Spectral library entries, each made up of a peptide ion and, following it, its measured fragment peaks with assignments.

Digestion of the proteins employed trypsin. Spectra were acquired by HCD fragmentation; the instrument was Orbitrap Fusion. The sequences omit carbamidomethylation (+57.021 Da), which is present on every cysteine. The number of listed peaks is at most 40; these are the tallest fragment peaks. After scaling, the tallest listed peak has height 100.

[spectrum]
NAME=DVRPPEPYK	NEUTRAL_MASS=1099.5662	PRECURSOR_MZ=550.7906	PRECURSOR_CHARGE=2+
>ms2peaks
  110.071:22
  120.080:18
  129.102:67 (y1-H2O+)
  130.086:53 (y1-NH3+)
  133.042:35
  136.075:34 (imm(Y))
  147.112:100 (y1+)
  157.133:18
  167.081:56
  173.128:14
  173.462:56
  175.118:16
  185.091:27
  185.164:20
  187.107:23 (a2+)
  215.084:18
  233.094:31
  233.128:17 (internal-PY-CO)
  246.180:14
  261.122:14 (internal-PY)
  272.171:15
  275.080:11
  310.175:20 (y2+)
  317.217:18
  371.203:22 (b3+)
  403.110:20
  407.228:62 (y3+)
  419.182:12
  432.245:20
  493.275:63 (y8++)
  563.285:19
  579.323:16
  677.325:39 (b6-NH3+)
  694.349:84 (b6+)
  697.361:14
  730.373:19 (y6+)
  830.451:13
  837.356:36
  926.470:16 (a8+)
  954.464:29 (b8+)
Estimated probability: 0.99